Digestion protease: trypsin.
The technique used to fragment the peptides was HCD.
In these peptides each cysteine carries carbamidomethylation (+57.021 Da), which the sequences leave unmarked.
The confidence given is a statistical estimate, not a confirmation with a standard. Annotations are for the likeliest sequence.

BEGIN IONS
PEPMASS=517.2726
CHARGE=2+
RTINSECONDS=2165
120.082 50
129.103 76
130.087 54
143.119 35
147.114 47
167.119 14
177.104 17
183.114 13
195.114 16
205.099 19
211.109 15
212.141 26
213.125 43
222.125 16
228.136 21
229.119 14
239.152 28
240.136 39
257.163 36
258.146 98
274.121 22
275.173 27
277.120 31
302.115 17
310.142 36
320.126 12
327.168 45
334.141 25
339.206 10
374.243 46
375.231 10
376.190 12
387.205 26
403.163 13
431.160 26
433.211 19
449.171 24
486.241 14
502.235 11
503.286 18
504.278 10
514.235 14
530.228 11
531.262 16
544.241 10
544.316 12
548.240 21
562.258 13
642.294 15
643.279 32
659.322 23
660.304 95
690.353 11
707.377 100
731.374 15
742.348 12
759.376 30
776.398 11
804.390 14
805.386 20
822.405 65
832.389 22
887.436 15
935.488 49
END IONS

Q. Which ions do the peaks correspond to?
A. 120.082 (F immonium), 129.103 (y1-H2O), 130.087 (y1-NH3), 147.114 (y1), 177.104 (int GF-CO), 195.114 (b2-H2O), 205.099 (int GF), 211.109 (int EV-H2O), 213.125 (b2), 228.136 (int IN), 229.119 (int EV), 257.163 (y2-H2O), 258.146 (y2-NH3), 275.173 (y2), 277.120 (int FE), 310.142 (b3-NH3), 327.168 (b3), 334.141 (int GFE), 374.243 (y3), 376.190 (int FEV), 433.211 (int GFEV), 503.286 (y4), 514.235 (b5-NH3), 531.262 (b5), 642.294 (b6-H2O), 643.279 (b6-NH3), 660.304 (b6), 690.353 (y6-NH3), 707.377 (y6), 731.374 (a7), 742.348 (b7-NH3), 759.376 (b7), 804.390 (y7-NH3), 887.436 (b8)

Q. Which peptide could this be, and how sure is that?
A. [+42.0106]-GINGFEVQK
Estimated probability: 99%

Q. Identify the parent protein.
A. tRNA wybutosine-synthesizing protein 3 homolog (TYW3, Q6IPR3), residues 59 to 67.

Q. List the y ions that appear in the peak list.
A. y1, y2, y3, y4 and y6.

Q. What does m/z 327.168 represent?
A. At m/z 327.168: b3, corresponding to the first 3 residues (GIN), charge 1+.